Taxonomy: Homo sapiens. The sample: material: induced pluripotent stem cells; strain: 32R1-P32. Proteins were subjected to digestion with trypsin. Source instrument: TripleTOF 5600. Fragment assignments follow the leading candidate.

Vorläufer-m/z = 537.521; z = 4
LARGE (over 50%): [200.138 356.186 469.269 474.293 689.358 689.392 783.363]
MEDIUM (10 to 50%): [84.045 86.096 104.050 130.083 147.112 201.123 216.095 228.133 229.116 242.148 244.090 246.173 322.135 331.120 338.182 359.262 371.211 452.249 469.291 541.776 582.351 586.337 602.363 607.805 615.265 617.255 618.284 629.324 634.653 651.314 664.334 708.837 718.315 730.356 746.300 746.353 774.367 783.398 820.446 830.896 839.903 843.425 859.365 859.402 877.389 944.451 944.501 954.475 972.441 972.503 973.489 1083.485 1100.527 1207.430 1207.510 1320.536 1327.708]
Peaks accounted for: y_1 at 147.11, y_3 at 359.26, y_4 at 474.29, y_6 at 689.39, y_13²⁺ at 783.36, y_14²⁺ at 839.90, b_2 at 228.13, b_3 at 356.19, b_4 at 469.27, b_5 at 582.35, b_11²⁺ at 664.33, y_11-H2O²⁺ at 651.31, y_12-H2O²⁺ at 708.84, y_13-H2O²⁺ at 774.37, y_14-H2O²⁺ at 830.90, b_3-H2O at 338.18, b_4-NH3 at 452.25, a_2 at 200.14, int(DI-CO) at 201.12, int(SQ) at 216.10, int(DI) at 229.12, int(LQ) at 242.15, int(QD) at 244.09, int(SQD) at 331.12, imm E-H2O at 84.05, imm L/I at 86.10, imm M at 104.05
Rank 1: NLQLLMDRVDEMSQDIVK
Est. probability: 0.99
Mods: none
Molecular formula: C90H155N25O31S2
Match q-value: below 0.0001
Protein match: Eukaryotic translation initiation factor 3 subunit H (EIF3H, O15372)
Measured neutral mass: 2146.055 Da
Order not fixed by the main ion series: N1-L2, M6-E11, S13-Q14, I16-V17